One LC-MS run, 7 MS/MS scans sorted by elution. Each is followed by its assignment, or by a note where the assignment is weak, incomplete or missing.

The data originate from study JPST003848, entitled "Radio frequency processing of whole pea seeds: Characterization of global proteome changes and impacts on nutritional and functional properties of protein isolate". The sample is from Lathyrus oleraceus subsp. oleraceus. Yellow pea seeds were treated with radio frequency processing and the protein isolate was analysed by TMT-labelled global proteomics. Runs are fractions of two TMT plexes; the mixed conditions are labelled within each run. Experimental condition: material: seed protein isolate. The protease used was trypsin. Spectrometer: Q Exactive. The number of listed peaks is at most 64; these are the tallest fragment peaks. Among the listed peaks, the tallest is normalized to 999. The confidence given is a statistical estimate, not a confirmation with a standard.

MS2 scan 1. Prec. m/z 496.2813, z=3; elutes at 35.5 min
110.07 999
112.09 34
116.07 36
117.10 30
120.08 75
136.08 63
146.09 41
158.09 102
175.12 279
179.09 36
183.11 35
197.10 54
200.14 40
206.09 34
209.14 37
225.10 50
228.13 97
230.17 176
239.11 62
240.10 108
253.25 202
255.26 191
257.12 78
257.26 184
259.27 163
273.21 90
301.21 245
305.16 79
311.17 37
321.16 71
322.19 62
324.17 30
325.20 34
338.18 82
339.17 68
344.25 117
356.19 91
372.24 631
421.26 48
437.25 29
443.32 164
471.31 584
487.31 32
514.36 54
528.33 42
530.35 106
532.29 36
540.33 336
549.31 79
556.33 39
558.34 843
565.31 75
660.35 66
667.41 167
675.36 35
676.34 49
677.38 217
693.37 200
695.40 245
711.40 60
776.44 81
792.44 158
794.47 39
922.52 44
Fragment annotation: none made
Proposed sequence: unassigned
Precursor neutral mass: 1485.822 Da

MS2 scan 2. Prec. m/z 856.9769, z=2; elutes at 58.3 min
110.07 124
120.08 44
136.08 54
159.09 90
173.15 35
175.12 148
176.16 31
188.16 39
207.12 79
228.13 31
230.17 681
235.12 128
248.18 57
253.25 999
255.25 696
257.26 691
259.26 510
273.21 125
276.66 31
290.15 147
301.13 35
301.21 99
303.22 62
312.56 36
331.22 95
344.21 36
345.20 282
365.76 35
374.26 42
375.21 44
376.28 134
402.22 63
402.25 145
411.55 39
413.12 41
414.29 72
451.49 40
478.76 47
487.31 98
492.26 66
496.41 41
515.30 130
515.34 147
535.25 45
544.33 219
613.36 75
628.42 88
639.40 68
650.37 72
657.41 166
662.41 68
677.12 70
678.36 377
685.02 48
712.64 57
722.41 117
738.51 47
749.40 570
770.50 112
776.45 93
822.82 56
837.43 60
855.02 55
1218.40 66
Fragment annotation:
ion	m/z
y1	376.28
y4	722.41
y5	837.43
b1	331.22
b2	402.25
b3	515.34
b4	662.41
b5	776.45
a1	303.22
a2	374.26
Imm-F	120.08
cleaved tag	230.17
Proposed sequence: (+229.16)-TALFNVDSQMK(+229.16) as its M+1 isotope
Chance of being right: 0.90
Alternative assignments: -
Mods: a TMT 6/10/11-plex tag on the N-terminus and a TMT 6/10/11-plex tag on K11
Formula: C70[13C]8H128N16[15N]2O22S
Calculated monoisotopic mass: 1710.9380 Da
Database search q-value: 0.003
Precursor neutral mass: 1711.939 Da (M+1 peak)

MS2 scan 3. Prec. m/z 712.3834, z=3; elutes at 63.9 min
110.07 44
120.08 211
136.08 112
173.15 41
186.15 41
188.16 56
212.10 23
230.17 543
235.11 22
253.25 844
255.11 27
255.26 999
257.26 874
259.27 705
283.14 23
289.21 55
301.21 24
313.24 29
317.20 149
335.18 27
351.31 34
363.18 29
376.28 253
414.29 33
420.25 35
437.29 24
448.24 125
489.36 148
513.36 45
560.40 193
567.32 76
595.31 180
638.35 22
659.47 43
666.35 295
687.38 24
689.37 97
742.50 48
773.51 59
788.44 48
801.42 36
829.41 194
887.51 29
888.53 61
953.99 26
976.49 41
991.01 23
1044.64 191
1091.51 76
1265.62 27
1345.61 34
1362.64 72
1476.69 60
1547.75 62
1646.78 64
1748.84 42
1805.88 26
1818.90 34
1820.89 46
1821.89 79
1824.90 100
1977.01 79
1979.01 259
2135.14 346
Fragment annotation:
ion	m/z
y1	376.28
y2	489.36
y3	560.40
y4	659.47
y5	773.51
y6	888.53
y7	1044.64
b1	317.20
b2	448.24
b3	595.31
b4	666.35
b5	829.41
b6	976.49
b7	1091.51
b9	1362.64
b10	1476.69
b12	1646.78
b9-NH3	1345.61
a1	289.21
a2	420.25
a3	567.32
a4	638.35
a5	801.42
prec	2135.14
Imm-F	120.08
Imm-Y	136.08
cleaved tag	230.17
Proposed sequence: (+229.16)-SMFAYFDRDNVALK(+229.16)
Chance of being right: 0.99
Alternative assignments: -
Mods: a TMT 6/10/11-plex tag on the N-terminus and a TMT 6/10/11-plex tag on K14
Formula: C92[13C]8H153N21[15N]2O26S
Calculated monoisotopic mass: 2134.1287 Da
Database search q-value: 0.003
Precursor neutral mass: 2134.128 Da
Termini: one end was not made by the enzyme

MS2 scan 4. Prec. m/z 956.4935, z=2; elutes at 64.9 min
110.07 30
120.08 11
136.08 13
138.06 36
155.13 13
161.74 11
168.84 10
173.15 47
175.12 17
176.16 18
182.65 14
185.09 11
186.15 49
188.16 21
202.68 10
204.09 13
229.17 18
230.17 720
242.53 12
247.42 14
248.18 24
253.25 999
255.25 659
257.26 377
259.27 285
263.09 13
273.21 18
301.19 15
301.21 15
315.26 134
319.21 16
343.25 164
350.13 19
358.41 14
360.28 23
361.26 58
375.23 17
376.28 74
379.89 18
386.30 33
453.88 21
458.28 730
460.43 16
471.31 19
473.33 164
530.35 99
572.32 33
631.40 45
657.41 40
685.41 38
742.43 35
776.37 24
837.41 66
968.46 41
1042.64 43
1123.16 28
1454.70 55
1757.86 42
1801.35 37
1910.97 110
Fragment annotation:
ion	m/z
y1	376.28
y2	473.33
y3	530.35
y4	631.40
y6	837.41
y7	968.46
y13	1454.70
b1	343.25
b2	458.28
b4	572.32
b5	685.41
b6	742.43
y14-H2O^2+	776.37
a1	315.26
a5	657.41
cleaved tag	230.17
Proposed sequence: [+229.1629]-LN[+0.9840]GGLGTTMGC[+45.9877]TGPK[+229.1629]
Chance of being right: 0.90
Alternative assignments: -
Precursor neutral mass: 1910.972 Da

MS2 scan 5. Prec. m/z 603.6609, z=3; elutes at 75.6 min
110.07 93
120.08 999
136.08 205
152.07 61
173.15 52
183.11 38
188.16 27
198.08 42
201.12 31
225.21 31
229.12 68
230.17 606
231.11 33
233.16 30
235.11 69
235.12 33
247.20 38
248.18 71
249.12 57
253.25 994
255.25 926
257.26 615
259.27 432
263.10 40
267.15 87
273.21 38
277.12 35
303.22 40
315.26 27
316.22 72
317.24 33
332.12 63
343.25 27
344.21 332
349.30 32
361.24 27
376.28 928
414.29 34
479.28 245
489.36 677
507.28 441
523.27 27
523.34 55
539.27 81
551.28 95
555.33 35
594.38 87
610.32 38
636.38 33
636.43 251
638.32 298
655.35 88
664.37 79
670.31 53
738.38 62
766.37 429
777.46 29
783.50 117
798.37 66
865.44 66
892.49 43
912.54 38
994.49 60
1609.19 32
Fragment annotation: none made
Proposed sequence: unidentified
Precursor neutral mass: 1807.961 Da

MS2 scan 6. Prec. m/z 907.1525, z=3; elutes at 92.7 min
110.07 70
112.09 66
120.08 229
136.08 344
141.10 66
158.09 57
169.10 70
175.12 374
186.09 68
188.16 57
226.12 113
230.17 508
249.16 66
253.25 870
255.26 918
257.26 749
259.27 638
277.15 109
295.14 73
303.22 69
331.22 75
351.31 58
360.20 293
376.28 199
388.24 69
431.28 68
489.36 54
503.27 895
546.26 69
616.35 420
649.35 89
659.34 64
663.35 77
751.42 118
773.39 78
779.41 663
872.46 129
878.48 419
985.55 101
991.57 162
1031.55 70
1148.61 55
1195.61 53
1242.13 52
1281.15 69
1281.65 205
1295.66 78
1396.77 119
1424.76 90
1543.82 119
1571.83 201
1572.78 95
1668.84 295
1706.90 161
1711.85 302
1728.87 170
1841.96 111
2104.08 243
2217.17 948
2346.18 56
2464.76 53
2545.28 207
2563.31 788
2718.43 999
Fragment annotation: none made
Proposed sequence: none found
Precursor neutral mass: 2718.436 Da

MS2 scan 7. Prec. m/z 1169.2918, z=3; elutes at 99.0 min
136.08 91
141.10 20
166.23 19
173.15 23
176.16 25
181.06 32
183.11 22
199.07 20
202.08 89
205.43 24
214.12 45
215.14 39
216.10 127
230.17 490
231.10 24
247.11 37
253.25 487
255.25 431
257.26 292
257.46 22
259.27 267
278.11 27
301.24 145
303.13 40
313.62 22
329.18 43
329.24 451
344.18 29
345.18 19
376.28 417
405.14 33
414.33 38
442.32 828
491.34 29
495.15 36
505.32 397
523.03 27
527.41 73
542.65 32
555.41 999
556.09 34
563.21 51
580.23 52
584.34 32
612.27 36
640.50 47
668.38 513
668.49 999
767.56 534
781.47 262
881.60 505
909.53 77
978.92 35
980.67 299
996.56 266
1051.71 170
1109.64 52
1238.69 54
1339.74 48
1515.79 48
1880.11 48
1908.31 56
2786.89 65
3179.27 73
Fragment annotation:
ion	m/z
y1	376.28
y2	505.32
y3	668.38
y4	781.47
y5	909.53
y6	996.56
y7	1109.64
y8	1238.69
b1	329.24
b2	442.32
b3	555.41
b4	668.49
b5	767.56
b6	881.60
b7	980.67
b8	1051.71
a1	301.24
a2	414.33
a3	527.41
a4	640.50
int. NS	202.08
int. VN	214.12
int. LT	215.14
int. SQ	216.10
int. TE	231.10
int. NY	278.11
int. TNS	303.13
int. LTN	329.18
int. TEL	344.18
Imm-Y	136.08
cleaved tag	230.17
Proposed sequence: [+229.1629]-VLIIVNVASQC[+45.9877]GLTNSNYTELSQLYEK[+229.1629] as its M+2 isotope
Chance of being right: 0.75
Alternative assignments: [+229.1629]-VLIIVNVASQC[+45.9877]GLTN[+0.9840]SNYTELSQLYEK[+229.1629] as its M+1 isotope [0.05]; [+229.1629]-VLIIVNVASQC[+45.9877]GLTNSN[+0.9840]YTELSQLYEK[+229.1629] as its M+1 isotope [0.05]
Precursor neutral mass: 3504.854 Da (M+2 peak)